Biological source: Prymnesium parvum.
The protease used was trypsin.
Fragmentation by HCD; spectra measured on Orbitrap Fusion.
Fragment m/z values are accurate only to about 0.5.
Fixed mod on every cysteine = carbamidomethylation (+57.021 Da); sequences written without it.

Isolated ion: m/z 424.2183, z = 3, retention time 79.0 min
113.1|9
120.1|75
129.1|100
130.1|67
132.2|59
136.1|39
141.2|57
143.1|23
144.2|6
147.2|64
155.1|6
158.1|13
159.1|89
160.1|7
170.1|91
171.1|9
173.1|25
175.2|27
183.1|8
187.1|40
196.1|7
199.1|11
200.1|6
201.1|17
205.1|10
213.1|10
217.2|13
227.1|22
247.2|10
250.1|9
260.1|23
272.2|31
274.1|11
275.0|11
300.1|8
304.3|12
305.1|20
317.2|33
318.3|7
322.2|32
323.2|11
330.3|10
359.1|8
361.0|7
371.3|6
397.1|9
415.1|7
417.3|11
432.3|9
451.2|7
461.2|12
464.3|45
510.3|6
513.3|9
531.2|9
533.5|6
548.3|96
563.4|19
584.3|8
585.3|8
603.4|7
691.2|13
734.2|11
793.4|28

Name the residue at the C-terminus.
Lysine, symbol K.

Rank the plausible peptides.
WYKDDVFGLK - 0.99

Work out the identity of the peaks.
mz,ion
120.1,Imm-F
129.1,y1-H2O+
136.1,Imm-Y
147.2,y1+
159.1,Imm-W
260.1,y2+
317.2,y3+
322.2,a2+
397.1,y7++
461.2,b3-NH3+ or y8++
464.3,y4+
563.4,y5+
793.4,y7+

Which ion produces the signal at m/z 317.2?
The ion at m/z 317.2 is y3+, corresponding to the last 3 residues (GLK), charge 1+.

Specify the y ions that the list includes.
y1, y2, y3, y4, y5 and y7.

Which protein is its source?
Palmitoyl-protein thioesterase 1 (AB1Y20_009883, A0AB34K2U7), residues 254 to 263.

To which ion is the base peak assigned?
The signal at m/z 129.1 is annotated y1-H2O+: the last residue (K), charge 1+ after loss of water.